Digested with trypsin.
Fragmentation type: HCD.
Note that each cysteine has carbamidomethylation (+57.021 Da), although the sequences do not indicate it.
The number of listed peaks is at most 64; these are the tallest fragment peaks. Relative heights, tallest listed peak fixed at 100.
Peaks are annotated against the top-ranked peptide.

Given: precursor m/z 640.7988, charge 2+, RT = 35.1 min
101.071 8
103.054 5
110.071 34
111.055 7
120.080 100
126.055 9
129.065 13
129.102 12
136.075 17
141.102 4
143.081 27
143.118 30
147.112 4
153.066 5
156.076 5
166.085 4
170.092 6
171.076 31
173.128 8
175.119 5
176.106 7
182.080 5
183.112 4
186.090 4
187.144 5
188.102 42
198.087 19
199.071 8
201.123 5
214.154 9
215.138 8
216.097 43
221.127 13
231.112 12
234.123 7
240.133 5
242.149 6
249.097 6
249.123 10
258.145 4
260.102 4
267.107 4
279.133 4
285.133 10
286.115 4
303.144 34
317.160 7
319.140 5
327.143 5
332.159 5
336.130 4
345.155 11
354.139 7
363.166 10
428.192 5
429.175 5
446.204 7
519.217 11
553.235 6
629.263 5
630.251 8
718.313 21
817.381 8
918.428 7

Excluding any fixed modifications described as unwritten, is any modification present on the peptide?
No, nothing to report.

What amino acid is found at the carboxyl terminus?
F = phenylalanine.

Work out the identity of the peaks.
120.080 F immonium
216.097 b2
188.102 a2
303.144 y2
110.071 H immonium
718.313 y6
198.087 b2-H2O
221.127 int(TF-CO)
231.112 int(TF-H2O)
345.155 b3-H2O
519.217 y4
285.133 y2-H2O
249.123 int(TF)
363.166 b3
101.071 Q immonium
199.071 b2-NH3
630.251 y5-NH3
817.381 y7
173.128 int(TV-CO)
918.428 y8
354.139 int(SEH)
446.204 b4-H2O
249.097 int(EH-H2O)
629.263 y5-H2O
201.123 int(TV)
166.085 y1
336.130 int(SEH-H2O)
267.107 int(EH)
183.112 int(TV-H2O)

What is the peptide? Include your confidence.
NTFTVAQSEHF
Assignment confidence: 99%
Not ruled out: none

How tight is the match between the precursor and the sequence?
From the calculated m/z, 640.7989, an error of -0.2 ppm follows.

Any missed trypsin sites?
There are none.

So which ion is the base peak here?
The peak at m/z 120.080 is F immonium: the immonium ion of phenylalanine.

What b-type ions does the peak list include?
b2 and b3.